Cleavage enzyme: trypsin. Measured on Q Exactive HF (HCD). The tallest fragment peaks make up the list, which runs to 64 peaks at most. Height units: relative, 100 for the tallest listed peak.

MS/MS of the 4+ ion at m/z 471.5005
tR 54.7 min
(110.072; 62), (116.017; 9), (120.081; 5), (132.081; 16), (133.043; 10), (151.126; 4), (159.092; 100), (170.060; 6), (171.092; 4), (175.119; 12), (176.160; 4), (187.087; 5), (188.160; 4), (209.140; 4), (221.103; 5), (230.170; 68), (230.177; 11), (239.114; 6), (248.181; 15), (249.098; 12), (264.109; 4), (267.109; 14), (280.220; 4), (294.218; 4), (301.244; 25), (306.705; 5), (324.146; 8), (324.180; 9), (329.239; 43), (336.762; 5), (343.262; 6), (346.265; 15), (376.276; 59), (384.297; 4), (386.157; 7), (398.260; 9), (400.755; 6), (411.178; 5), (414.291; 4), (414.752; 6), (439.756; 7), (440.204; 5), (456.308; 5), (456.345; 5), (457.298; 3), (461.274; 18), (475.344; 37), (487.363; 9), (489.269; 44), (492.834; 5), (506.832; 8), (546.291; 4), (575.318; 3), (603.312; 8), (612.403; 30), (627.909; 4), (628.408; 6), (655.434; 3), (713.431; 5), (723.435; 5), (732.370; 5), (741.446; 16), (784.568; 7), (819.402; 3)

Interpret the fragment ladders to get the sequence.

For precursor m/z 471.5005 and charge 4+: neutral mass 1881.973 Da.

y series, read from the C-terminus, beginning at water plus a proton (19.018):
y1 376.276: +357.258 = K(+229.16)
y2 475.344: +99.068 = V
y3 612.403: +137.059 = H
y4 741.446: +129.043 = E
Step from the last y ion to MH+: 1141.53 = residues left unassigned

b series from the N-terminal end, starting value H+ (1.007):
b1 329.239: +328.232 = V with the terminal +229.16
b2 489.269: +160.030 = C(+57.02)
b4 732.370: +243.101 = a gap, perhaps D + Q, or E + N, or G + W
b5 819.402: +87.032 = S

Joining the ladders at b 819.402 and y 741.446: 323.14 = a gap, perhaps H + W

These steps get as far as (+229.16)-VC(+57.02)[gap 243.101]S[gap 323.14]EHVK(+229.16), leaving the gaps open.

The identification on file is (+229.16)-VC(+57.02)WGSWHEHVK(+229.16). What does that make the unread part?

The gap of 243.101 is WG, calculated 243.101.
The gap of 323.14 is WH, calculated 323.138.
Its calculated mass is 1881.971 Da, and the precursor gives 1881.973.

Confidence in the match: 99%
What each peak is: y1 376.276; y2 475.344; y3 612.403; y3++ 306.705; y4 741.446; y5++ 439.756; b1 329.239; b2 489.269; b4 732.370; b5 819.402; y4-H2O 723.435; a1 301.244; a2 461.274; internal HE-CO 239.114; internal HE-H2O 249.098; internal HE 267.109; internal WH 324.146; internal SWH 411.178; imm H 110.072; imm C(cam) 133.043; imm W 159.092; cleaved tag 230.170